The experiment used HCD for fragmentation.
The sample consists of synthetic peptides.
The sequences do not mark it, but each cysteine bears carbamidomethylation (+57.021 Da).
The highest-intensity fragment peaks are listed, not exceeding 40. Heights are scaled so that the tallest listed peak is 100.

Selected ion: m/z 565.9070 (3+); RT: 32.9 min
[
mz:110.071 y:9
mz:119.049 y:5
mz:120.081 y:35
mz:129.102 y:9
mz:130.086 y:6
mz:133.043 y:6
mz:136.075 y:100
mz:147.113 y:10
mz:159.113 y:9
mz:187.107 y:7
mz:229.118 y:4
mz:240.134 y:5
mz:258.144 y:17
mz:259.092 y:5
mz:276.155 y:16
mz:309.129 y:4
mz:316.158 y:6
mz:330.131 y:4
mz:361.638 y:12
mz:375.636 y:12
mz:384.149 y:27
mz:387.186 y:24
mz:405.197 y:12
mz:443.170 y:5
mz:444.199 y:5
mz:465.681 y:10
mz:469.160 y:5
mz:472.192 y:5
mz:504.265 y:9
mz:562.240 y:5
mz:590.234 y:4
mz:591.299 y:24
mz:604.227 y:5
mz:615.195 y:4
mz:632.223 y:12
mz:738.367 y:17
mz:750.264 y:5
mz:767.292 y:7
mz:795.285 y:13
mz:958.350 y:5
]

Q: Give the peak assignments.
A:
| m/z | ion |
|---|---|
| 147.113 | y1 |
| 276.155 | y2 |
| 405.197 | y3 |
| 504.265 | y4 |
| 591.299 | y5 |
| 738.367 | y6 |
| 472.192 | b4 |
| 632.223 | b5 |
| 795.285 | b6 |
| 958.350 | b7 |
| 129.102 | y1-H2O |
| 130.086 | y1-NH3 |
| 258.144 | y2-H2O |
| 387.186 | y3-H2O |
| 615.195 | b5-NH3 |
| 444.199 | a4 |
| 604.227 | a5 |
| 767.292 | a6 |
| 159.113 | internal SV-CO |
| 187.107 | internal SV |
| 229.118 | internal VE |
| 259.092 | internal EE |
| 309.129 | internal GNH |
| 469.160 | internal GNHC |
| 110.071 | imm(H) |
| 120.081 | imm(F) |
| 133.043 | imm(C(cam)) |
| 136.075 | imm(Y) |

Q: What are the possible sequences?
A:
* YGNHCYYFSVEEK [0.99]

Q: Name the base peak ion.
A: m/z 136.075 is due to imm(Y), that is, the immonium ion of tyrosine.

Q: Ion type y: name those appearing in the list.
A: y1, y2, y3, y4, y5 and y6.

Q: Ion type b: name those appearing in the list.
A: b4, b5, b6 and b7.